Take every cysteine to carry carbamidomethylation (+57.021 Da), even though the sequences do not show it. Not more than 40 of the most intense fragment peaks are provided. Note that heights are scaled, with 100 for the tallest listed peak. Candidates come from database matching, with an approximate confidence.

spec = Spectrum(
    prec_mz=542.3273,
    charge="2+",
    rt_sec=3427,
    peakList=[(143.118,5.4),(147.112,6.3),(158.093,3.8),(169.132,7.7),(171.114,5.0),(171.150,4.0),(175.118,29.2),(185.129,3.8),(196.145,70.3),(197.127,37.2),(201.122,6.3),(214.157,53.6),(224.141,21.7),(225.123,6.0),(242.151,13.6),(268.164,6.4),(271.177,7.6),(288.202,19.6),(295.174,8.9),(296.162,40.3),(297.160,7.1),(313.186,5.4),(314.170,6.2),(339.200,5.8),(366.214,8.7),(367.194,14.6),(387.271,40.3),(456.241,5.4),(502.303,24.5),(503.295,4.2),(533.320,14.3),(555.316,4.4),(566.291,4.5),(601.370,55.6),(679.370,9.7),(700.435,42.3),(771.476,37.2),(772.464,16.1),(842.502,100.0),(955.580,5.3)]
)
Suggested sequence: QIAAVVDVIR
Probability: 99%
Could also be: -
Mods: none
Chemical formula: C48H86N14O14
Precursor neutral mass: 1082.640 Da
Peptide ends: one end was not made by the enzyme
Fragment matches: int AV-CO = 143.118, y1-NH3 = 158.093, int AV = 171.114, y1 = 175.118, int IA = 185.129, a2 = 214.157, b2-H2O = 224.141, b2-NH3 = 225.123, b2 = 242.151, y2-NH3 = 271.177, y2 = 288.202, b3-H2O = 295.174, b3-NH3 = 296.162, b3 = 313.186, int VVD = 314.170, b4-H2O = 366.214, b4-NH3 = 367.194, y3 = 387.271, y4 = 502.303, precursor-H2O++ = 533.320, y5 = 601.370, b7-H2O = 679.370, y6 = 700.435, y7 = 771.476, y8 = 842.502, y9 = 955.580

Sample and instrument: Sample: Homo sapiens. The study compares the proteome of whole ejaculate with the proteomes of seminal plasma and spermatozoa separated from the same ejaculate. The aim is to judge whether ejaculate can serve as a simple specimen for protein markers of male fertility. Semen came from three healthy normozoospermic fertile donors; each fraction was measured by label-free shotgun proteomics with technical replicate injections. The protein sample was treated with trypsin for digestion. The peptides were measured on Q Exactive HF.